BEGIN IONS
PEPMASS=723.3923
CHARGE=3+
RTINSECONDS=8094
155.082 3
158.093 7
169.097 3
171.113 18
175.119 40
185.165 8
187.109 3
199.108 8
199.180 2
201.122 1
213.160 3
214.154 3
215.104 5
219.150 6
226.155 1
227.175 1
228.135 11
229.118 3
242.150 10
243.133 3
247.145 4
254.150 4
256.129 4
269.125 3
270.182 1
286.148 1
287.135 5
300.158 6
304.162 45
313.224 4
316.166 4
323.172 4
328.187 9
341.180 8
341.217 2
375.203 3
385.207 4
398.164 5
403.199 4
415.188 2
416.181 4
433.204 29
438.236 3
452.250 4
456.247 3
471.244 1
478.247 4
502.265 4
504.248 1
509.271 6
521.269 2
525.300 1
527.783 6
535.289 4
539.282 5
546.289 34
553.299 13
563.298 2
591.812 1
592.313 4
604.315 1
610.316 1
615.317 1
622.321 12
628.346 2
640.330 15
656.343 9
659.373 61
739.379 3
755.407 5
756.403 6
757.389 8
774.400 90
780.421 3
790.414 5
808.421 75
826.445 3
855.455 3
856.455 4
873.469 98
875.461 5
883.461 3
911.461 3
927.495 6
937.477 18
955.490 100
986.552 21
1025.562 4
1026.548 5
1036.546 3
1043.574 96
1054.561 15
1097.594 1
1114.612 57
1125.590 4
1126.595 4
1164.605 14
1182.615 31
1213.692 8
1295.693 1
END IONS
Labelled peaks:
- y1, 175.12
- y2, 304.16
- y3, 433.20
- y4, 546.29
- y5, 659.37
- y6, 774.40
- y7, 873.47
- y8, 986.55
- y9, 1043.57
- y10, 1114.61
- b2, 199.11
- b3, 300.16
- b6, 553.30
- b7, 640.33
- b9, 808.42
- b10, 955.49
- b11, 1054.56
- b12, 1125.59
- b13, 1182.62
- b14, 1295.69
- y1-17, 158.09
- y2-18, 286.15
- y2-17, 287.14
- y3-17, 416.18
- y7-18, 855.46
- y9-18, 1025.56
- y9-17, 1026.55
- y10-17, 1097.59
- b6-18, 535.29
- b7-18, 622.32
- b9-18, 790.41
- b10-18, 937.48
- b11-18, 1036.55
- b13-18, 1164.61
- a2, 171.11
- a6, 525.30
- a9, 780.42
- a10, 927.50
- int(PG), 155.08
- int(PA), 169.10
- int(IV-28), 185.17
- int(VS), 187.11
- int(LI-28), 199.18
- int(DL-28), 201.12
- int(IV), 213.16
- int(VD), 215.10
- int(FV-28), 219.15
- int(LI), 227.18
- int(VAG), 228.14
- int(DL), 229.12
- int(AGI), 242.15
- int(IE), 243.13
- int(FV), 247.15
- int(PGV), 254.15
- int(TPG), 256.13
- int(GIV), 270.18
- int(PAF), 316.17
- int(IVD), 328.19
- int(PGVS), 341.18
- int(VAGI), 341.22
- int(FVAG), 375.20
- int(GIVD), 385.21
- int(SPAF), 403.20
- int(PGVSP), 438.24
- int(PTPGV), 452.25
- int(DLIE), 471.24
- int(PGVSPA), 509.27
- int(PTPGVS), 539.28
- b12 M+1, 1126.60
Peptide call: TPTPGVSPAFVAGIVDLIEER
Chance of being right: 99%
Theoretical neutral mass: 2167.1525 Da
Precursor error: +1.2 ppm
Explained intensity: 91%
Backbone bonds with an ion: 16 of 20
Order not shown by the fragments: T1-P2, P4-V6, P8-A9

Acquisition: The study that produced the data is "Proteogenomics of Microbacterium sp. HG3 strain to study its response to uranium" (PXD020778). Sampled organism(s): Microbacterium sp. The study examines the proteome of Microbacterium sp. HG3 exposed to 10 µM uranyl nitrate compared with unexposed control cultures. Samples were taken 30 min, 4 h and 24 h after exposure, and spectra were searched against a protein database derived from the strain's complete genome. Recorded for this sample: strain: HG3. Enzymatic digestion was performed using trypsin. Recorded on Q Exactive HF.